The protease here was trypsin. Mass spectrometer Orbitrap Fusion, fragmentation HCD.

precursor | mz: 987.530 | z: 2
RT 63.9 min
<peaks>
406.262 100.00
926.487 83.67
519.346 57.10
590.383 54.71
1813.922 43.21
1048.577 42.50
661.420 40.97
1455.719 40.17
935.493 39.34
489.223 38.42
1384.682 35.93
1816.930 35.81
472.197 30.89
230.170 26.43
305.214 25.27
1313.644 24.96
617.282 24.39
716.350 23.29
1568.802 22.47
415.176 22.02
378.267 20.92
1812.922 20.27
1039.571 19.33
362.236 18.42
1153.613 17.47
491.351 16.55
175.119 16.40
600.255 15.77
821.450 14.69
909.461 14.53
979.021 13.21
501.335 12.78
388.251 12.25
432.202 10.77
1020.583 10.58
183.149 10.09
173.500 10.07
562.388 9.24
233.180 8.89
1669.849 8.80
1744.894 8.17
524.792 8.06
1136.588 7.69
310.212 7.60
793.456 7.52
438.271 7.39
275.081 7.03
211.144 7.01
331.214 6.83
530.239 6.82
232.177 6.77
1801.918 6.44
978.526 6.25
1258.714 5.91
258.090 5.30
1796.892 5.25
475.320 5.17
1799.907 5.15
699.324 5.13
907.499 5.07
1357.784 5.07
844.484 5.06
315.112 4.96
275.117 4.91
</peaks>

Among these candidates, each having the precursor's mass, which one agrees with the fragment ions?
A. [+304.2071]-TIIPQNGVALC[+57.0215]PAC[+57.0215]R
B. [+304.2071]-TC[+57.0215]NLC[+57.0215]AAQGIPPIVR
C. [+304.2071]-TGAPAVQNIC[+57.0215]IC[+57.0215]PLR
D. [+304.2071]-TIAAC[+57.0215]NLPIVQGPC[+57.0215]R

(D)

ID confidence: confident, 99%
Matched peaks: 175.119 is y1, 432.202 is y3, 489.223 is y4, 617.282 is y5, 716.350 is y6, 926.487 is y8, 1039.571 is y9, 1153.613 is y10, 1313.644 is y11, 1384.682 is y12, 1455.719 is y13, 1568.802 is y14, 406.262 is b1, 519.346 is b2, 590.383 is b3, 661.420 is b4, 821.450 is b5, 935.493 is b6, 1048.577 is b7, 1258.714 is b9, 1357.784 is b10, 415.176 is y3-NH3, 472.197 is y4-NH3, 600.255 is y5-NH3, 699.324 is y6-NH3, 909.461 is y8-NH3, 1136.588 is y10-NH3, 501.335 is b2-H2O, 378.267 is a1, 491.351 is a2, 562.388 is a3, 793.456 is a5, 907.499 is a6, 1020.583 is a7, 978.526 is parent-H2O++, 979.021 is parent-NH3++, 183.149 is LP-CO internal, 211.144 is LP internal, 258.090 is PC[+57.0215] internal, 275.081 is C[+57.0215]N internal, 310.212 is PIV internal, 315.112 is GPC[+57.0215] internal, 438.271 is NLPI internal, 305.214 is tag ion